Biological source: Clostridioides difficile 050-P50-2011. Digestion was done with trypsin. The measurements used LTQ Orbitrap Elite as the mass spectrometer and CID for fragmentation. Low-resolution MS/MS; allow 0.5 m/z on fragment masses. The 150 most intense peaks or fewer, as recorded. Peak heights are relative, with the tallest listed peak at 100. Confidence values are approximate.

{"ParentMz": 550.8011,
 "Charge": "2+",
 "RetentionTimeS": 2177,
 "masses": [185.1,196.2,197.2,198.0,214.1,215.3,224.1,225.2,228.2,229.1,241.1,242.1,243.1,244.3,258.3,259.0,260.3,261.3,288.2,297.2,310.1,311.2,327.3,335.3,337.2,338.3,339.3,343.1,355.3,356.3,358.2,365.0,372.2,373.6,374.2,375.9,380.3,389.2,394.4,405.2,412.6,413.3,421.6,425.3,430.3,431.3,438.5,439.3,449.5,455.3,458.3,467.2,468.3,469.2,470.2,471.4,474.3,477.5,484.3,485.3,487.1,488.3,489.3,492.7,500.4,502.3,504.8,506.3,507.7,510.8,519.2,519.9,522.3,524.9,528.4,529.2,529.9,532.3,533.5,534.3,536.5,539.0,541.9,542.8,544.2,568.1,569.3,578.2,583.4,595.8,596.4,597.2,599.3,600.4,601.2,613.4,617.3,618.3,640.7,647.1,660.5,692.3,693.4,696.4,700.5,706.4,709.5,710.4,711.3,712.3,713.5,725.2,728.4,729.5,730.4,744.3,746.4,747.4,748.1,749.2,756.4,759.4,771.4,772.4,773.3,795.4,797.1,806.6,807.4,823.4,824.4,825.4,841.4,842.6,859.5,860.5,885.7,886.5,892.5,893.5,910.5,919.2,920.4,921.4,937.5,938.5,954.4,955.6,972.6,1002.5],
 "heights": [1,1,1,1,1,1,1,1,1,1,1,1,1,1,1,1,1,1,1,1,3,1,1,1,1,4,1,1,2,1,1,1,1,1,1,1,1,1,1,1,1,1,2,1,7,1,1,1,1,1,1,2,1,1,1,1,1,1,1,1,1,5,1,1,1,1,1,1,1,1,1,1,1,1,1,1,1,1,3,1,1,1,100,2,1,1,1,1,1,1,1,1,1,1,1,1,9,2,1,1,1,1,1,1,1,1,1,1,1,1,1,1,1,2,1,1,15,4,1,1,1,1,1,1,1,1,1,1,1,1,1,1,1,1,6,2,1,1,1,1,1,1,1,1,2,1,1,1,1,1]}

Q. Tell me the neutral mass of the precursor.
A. Subtract 1.00728 from the m/z and multiply the result by 2: 1099.588 Da.

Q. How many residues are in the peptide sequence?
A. 9 residues.

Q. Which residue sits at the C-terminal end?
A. K (lysine).

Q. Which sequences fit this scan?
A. QLIEENNLK
Posterior probability: 0.98

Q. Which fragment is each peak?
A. 338.3 [b(3)-17], 430.3 [y(7)^2+], 488.3 [y(4)], 489.3 [y(4) M+1], 541.9 [parent-18^2+], 617.3 [y(5)], 618.3 [y(5) M+1], 746.4 [y(6)], 747.4 [y(6) M+1], 859.5 [y(7)], 860.5 [y(7) M+1], 937.5 [b(8)-17], 938.5 [b(8)-17 M+1]

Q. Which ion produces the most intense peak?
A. m/z 541.9 is due to parent-18^2+, that is, the whole peptide after loss of water.

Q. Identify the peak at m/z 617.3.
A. m/z 617.3 corresponds to y(5), i.e. the last 5 residues (ENNLK), charge 1+.